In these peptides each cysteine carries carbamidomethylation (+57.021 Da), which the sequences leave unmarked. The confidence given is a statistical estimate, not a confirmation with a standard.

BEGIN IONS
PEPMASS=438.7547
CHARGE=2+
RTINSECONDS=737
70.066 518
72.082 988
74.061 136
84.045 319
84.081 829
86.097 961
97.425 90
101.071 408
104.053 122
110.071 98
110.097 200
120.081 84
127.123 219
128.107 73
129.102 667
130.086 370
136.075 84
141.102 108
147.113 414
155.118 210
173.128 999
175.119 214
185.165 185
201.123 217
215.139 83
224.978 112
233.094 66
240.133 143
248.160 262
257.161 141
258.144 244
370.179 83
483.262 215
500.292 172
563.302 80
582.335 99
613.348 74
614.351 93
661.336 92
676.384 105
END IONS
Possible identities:
- TVITVDTK, probability 95%
PTMs: none
Theoretical neutral mass: 875.4964 Da
Precursor error: -1.8 ppm
Backbone bonds with an ion: 4 of 7
Source protein: Filamin-A (FLNA, P21333)
Protein positions: 1670-1677
Species: Homo sapiens
Peaks accounted for: 173.128 is a2+, 72.082 is V immonium, 86.097 is L/I immonium, 84.081 is K-NH3 immonium, 129.102 is y1-H2O+, 147.113 is y1+, 130.086 is y1-NH3+, 248.160 is y2+, 201.123 is b2+, 74.061 is a1+, 676.384 is y6+, 215.139 is IT internal, 563.302 is y5+

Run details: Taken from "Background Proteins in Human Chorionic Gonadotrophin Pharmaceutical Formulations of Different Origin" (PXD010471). This one is from Homo sapiens. Proteolysis: trypsin. Fragmentation by HCD; spectra measured on Q Exactive.